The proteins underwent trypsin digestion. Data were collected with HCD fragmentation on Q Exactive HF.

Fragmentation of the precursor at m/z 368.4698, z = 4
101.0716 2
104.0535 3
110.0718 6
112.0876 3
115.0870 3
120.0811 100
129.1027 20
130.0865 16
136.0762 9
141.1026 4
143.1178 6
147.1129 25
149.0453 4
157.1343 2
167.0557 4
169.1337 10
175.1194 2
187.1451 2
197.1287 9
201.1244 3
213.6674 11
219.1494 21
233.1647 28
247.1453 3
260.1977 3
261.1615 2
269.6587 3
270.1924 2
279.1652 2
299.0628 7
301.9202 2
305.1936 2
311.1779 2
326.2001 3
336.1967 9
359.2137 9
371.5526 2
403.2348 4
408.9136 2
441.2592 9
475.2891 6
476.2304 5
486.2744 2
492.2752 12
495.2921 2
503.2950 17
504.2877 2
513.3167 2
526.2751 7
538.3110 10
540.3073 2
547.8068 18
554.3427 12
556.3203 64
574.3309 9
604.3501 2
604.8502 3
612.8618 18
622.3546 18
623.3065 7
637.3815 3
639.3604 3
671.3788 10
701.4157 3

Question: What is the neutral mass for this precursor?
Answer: In daltons, 1469.850, from (m/z − 1.00728) × 4.

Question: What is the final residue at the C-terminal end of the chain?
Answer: K = lysine.

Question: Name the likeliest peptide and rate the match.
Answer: VFIGRLNPAAREK (prob. 0.99)

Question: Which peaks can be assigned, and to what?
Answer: Imm-R-NH3 (112.0876); Imm-F (120.0811); y1-H2O (129.1027); y1-NH3 (130.0865); y1 (147.1129); a2 (219.1494); int(FI-CO) (233.1647); b2 (247.1453); int(FI) (261.1615); int(RL) (270.1924); y6^2 (336.1967); y11^3 (408.9136); int(GRLN) (441.2592); y4-NH3 (486.2744); y4 (503.2950); y10-NH3^2 (547.8068); y10^2 (556.3203); y5 (574.3309); y11-NH3^2 (604.3501); y11-NH3^2 iso1 (604.8502); y11^2 (612.8618); y6 (671.3788)

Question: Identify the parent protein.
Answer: Serine/arginine-rich splicing factor 5 (Srsf5, O35326), residues 6 to 18.

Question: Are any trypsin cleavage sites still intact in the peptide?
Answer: 2 left uncut: after R5 and R11.